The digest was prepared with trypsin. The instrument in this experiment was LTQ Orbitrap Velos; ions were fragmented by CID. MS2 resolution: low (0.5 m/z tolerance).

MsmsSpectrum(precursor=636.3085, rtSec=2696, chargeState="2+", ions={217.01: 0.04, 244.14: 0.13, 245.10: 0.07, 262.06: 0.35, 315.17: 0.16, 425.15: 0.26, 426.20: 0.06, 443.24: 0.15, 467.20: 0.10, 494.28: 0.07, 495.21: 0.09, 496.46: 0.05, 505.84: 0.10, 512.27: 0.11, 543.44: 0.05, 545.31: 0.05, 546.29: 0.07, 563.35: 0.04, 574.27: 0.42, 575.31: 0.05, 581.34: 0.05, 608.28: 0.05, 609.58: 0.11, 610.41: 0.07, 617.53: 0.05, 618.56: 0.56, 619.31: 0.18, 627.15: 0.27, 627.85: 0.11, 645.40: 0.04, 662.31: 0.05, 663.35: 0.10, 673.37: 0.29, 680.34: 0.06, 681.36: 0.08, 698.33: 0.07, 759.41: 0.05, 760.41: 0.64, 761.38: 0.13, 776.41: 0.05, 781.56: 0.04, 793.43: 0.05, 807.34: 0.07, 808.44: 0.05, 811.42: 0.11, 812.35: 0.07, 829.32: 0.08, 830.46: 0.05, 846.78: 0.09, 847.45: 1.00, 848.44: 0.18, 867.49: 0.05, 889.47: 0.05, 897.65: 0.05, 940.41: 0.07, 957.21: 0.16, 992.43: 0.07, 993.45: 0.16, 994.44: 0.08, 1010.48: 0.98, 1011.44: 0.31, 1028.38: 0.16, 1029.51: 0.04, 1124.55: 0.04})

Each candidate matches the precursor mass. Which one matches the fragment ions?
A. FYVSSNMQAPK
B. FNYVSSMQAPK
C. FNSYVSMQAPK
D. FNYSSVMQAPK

The answer is D.

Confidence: secure, 99%
Annotation:
244.14  y2
262.06  b2
315.17  y3
425.15  b3
443.24  y4
494.28  b4-H2O
495.21  b4-NH3
505.84  y9(2+)
512.27  b4
574.27  y5
575.31  y5 isotope
581.34  b5-H2O
627.15  precursor-H2O(2+)
673.37  y6
680.34  b6-H2O
681.36  b6-NH3
698.33  b6
760.41  y7
761.38  y7 isotope
811.42  b7-H2O
829.32  b7
847.45  y8
848.44  y8 isotope
940.41  b8-NH3
992.43  y9-H2O
993.45  y9-NH3
994.44  y9-NH3 isotope
1010.48  y9
1011.44  y9 isotope
1028.38  b9
1029.51  b9 isotope
1124.55  y10